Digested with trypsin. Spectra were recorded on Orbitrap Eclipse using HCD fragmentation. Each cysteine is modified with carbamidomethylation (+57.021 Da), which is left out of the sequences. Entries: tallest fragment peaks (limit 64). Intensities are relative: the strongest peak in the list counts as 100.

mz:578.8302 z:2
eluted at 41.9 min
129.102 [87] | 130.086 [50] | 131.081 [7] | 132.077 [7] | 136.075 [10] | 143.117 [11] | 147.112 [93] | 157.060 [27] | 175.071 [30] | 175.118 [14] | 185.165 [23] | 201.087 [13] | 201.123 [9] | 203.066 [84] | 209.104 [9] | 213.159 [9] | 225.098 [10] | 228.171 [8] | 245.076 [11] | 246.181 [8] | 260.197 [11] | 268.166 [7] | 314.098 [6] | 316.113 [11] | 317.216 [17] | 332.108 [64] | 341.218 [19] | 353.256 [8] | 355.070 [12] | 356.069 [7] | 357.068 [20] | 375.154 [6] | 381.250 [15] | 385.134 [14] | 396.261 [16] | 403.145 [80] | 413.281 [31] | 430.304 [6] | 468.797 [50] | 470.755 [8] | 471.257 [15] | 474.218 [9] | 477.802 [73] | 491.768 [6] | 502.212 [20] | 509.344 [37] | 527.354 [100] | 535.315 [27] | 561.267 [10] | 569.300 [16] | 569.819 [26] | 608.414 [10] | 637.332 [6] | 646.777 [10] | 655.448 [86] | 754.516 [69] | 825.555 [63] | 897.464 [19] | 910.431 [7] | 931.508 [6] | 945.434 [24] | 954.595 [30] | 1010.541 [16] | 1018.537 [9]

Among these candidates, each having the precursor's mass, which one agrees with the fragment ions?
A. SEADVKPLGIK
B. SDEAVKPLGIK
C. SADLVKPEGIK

Choice B, SDEAVKPLGIK. Count of matched b and y ions: 12 for A, 18 for B and 6 for C.

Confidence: 0.99
Annotation: y(5) at 527.354, y(1) at 147.112, y(1)-H2O at 129.102, y(6) at 655.448, b(2) at 203.066, b(4) at 403.145, y(9) 2+ at 477.802, y(7) at 754.516, b(3) at 332.108, y(8) at 825.555, y(9)-H2O 2+ at 468.797, y(1)-NH3 at 130.086, y(8) 2+ at 413.281, a(2) at 175.071, y(9) at 954.595, y(10) 2+ at 535.315, b(5) at 502.212, b(9) at 897.464, y(3) at 317.216, b(10) at 1010.541, internal AVKP at 396.261, internal PLGI at 381.250, b(4)-H2O at 385.134, internal EA at 201.087, y(2) at 260.197, internal DE at 245.076, internal DEA at 316.113, a(5) at 474.218, internal VK at 228.171, internal PLG at 268.166, y(4) at 430.304, b(3)-H2O at 314.098